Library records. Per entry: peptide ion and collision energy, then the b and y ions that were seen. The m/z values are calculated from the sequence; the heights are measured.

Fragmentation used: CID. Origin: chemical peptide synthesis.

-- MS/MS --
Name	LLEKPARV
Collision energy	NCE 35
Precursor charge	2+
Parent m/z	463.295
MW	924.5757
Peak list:
(221.642, 5) (y4^2)
(227.175, 28) (b2)
(242.660, 2) (b4^2)
(285.690, 6) (y5^2)
(345.224, 1) (y3)
(350.211, 19) (y6^2)
(356.218, 11) (b3)
(404.756, 21) (b7^2)
(406.753, 40) (y7^2)
(442.277, 100) (y4)
(484.313, 1) (b4)
(570.372, 32) (y5)
(699.415, 62) (y6)
(812.499, 2) (y7)

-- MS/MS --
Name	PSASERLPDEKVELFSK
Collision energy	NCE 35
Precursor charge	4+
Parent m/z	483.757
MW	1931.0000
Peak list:
(147.113, 2) (y1)
(185.092, 8) (b2)
(234.145, 8) (y2)
(256.129, 3) (b3)
(314.656, 2) (b6^2)
(343.161, 2) (b4)
(361.708, 8) (y6^2)
(365.529, 1) (y9^3)
(371.198, 14) (b7^2)
(381.213, 13) (y3)
(397.880, 4) (y10^3)
(404.207, 3) (b11^3)
(419.725, 2) (b8^2)
(425.755, 6) (y7^2)
(437.230, 11) (b12^3)
(472.204, 11) (b5)
(477.238, 35) (b9^2)
(490.277, 30) (y8^2)
(494.297, 19) (y4)
(517.939, 2) (b14^3)
(530.623, 3) (y13^3)
(541.759, 9) (b10^2)
(547.790, 2) (y9^2)
(559.633, 11) (y14^3)
(566.961, 3) (b15^3)
(583.312, 59) (y15^3)
(596.316, 9) (y10^2)
(605.807, 24) (b11^2)
(612.323, 100) (y16^3)
(623.340, 32) (y5)
(628.305, 3) (b6)
(652.858, 2) (y11^2)
(655.341, 2) (b12^2)
(719.862, 1) (b13^2)
(722.408, 34) (y6)
(730.909, 2) (y12^2)
(741.389, 9) (b7)
(795.430, 1) (y13^2)
(838.442, 6) (b8)
(850.503, 1) (y7)
(1082.511, 1) (b10)

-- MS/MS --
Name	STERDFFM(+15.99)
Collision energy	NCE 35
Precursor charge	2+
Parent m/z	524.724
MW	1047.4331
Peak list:
(189.087, 27) (b2)
(313.122, 1) (y2)
(318.130, 6) (b3)
(430.684, 29) (y6^2)
(442.201, 2) (b7^2)
(460.190, 2) (y3)
(474.231, 2) (b4)
(481.208, 21) (y7^2)
(731.318, 79) (y5)
(736.326, 2) (b6)
(860.361, 100) (y6)
(883.394, 2) (b7)

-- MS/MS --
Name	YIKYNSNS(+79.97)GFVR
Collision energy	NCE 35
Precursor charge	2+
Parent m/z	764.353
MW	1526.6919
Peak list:
(274.187, 15) (y2)
(277.155, 5) (b2)
(380.163, 3) (y6^2)
(405.250, 21) (b3)
(421.256, 11) (y3)
(423.679, 12) (y7^2)
(442.219, 1) (b7^2)
(478.277, 54) (y4)
(480.700, 1) (y8^2)
(525.718, 3) (b8^2)
(554.229, 6) (b9^2)
(562.232, 8) (y9^2)
(568.313, 60) (b4)
(626.280, 100) (y10^2)
(645.276, 9) (y5)
(677.297, 13) (b11^2)
(682.356, 29) (b5)
(769.388, 3) (b6)
(846.351, 23) (y7)
(883.431, 6) (b7)
(960.393, 48) (y8)
(1050.429, 3) (b8)
(1107.451, 2) (b9)
(1123.457, 77) (y9)
(1251.552, 14) (y10)
(1353.588, 10) (b11)

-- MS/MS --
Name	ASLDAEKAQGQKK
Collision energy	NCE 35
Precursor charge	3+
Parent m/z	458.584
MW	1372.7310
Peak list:
(159.076, 7) (b2)
(330.195, 2) (y6^2)
(387.187, 4) (b4)
(394.243, 7) (y7^2)
(494.283, 46) (y9^2)
(551.796, 76) (y10^2)
(587.267, 1) (b6)
(588.346, 2) (y5)
(608.338, 100) (y11^2)
(614.320, 3) (b12^2)
(651.854, 25) (y12^2)
(659.383, 1) (y6)

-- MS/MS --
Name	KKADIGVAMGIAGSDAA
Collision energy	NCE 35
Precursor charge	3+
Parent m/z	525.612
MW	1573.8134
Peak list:
(356.721, 14) (b7^2)
(392.240, 5) (b8^2)
(420.173, 4) (y5)
(443.261, 2) (b4)
(457.760, 12) (b9^2)
(486.271, 6) (b10^2)
(491.210, 11) (y6)
(542.813, 25) (b11^2)
(556.345, 2) (b5)
(578.331, 13) (b12^2)
(604.294, 2) (y7)
(606.842, 7) (b13^2)
(613.367, 1) (b6)
(650.358, 8) (b14^2)
(661.315, 6) (y8)
(707.872, 37) (b15^2)
(712.435, 1) (b7)
(723.867, 4) (y16^2)
(743.390, 100) (b16^2)
(792.356, 2) (y9)
(863.393, 4) (y10)

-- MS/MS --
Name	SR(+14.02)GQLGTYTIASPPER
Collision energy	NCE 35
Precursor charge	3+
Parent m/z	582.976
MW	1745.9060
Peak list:
(175.119, 2) (y1)
(249.637, 6) (y4^2)
(293.153, 2) (y5^2)
(304.162, 1) (y2)
(385.214, 3) (y7^2)
(401.214, 5) (y3)
(435.738, 5) (y8^2)
(439.230, 5) (b8^2)
(443.236, 1) (b4)
(489.754, 22) (b9^2)
(498.267, 82) (y4)
(517.269, 4) (y9^2)
(546.296, 84) (b10^2)
(556.320, 7) (b5)
(567.793, 7) (y10^2)
(585.299, 3) (y5)
(625.330, 90) (b12^2)
(656.336, 100) (y6)
(673.857, 1) (b13^2)
(714.389, 4) (b7)
(769.420, 10) (y7)
(786.904, 2) (b15^2)
(870.468, 4) (y8)
(877.453, 5) (b8)
(978.500, 7) (b9)
(1091.584, 1) (b10)
(1249.654, 1) (b12)

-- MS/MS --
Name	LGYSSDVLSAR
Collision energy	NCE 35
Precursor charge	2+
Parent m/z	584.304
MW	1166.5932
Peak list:
(171.113, 1) (b2)
(175.119, 3) (y1)
(246.156, 10) (y2)
(333.188, 61) (y3)
(334.176, 23) (b3)
(421.208, 13) (b4)
(446.272, 57) (y4)
(499.251, 72) (y9^2)
(508.240, 6) (b5)
(527.762, 3) (y10^2)
(545.341, 27) (y5)
(623.267, 14) (b6)
(660.367, 36) (y6)
(722.336, 22) (b7)
(747.400, 74) (y7)
(834.432, 100) (y8)
(835.420, 54) (b8)
(922.452, 6) (b9)
(993.489, 4) (b10)
(997.495, 25) (y9)
(1054.516, 23) (y10)

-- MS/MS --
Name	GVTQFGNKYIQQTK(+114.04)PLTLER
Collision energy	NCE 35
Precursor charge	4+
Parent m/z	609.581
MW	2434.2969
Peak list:
(258.145, 2) (b3)
(304.162, 1) (y2)
(364.719, 20) (y6^2)
(386.203, 1) (b4)
(417.246, 6) (y3)
(443.249, 2) (y10^3)
(480.944, 3) (y11^3)
(485.788, 5) (y7^2)
(498.251, 5) (b9^2)
(518.293, 14) (y4)
(533.272, 5) (b5)
(535.298, 1) (y12^3)
(536.311, 7) (y8^2)
(554.793, 8) (b10^2)
(577.997, 2) (y13^3)
(590.293, 15) (b6)
(600.341, 20) (y9^2)
(618.822, 1) (b11^2)
(631.377, 4) (y5)
(635.018, 32) (y15^3)
(640.011, 2) (b16^3)
(664.370, 9) (y10^2)
(673.693, 5) (b17^3)
(682.852, 8) (b12^2)
(684.041, 32) (y16^3)
(711.388, 2) (b18^3)
(720.912, 12) (y11^2)
(726.727, 15) (y17^3)
(728.430, 31) (y6)
(733.375, 6) (b13^2)
(754.402, 10) (b19^3)
(760.410, 100) (y18^3)
(793.432, 1) (y19^3)
(802.444, 1) (y12^2)
(832.431, 2) (b8)
(854.444, 8) (b14^2)
(995.495, 3) (b9)
(1108.579, 2) (b10)

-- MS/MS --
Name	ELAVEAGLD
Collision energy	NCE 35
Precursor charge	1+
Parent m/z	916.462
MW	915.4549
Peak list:
(314.171, 2) (b3)
(413.239, 4) (b4)
(504.230, 6) (y5)
(542.282, 9) (b5)
(603.298, 3) (y6)
(613.319, 19) (b6)
(670.341, 35) (b7)
(674.336, 8) (y7)
(783.425, 100) (b8)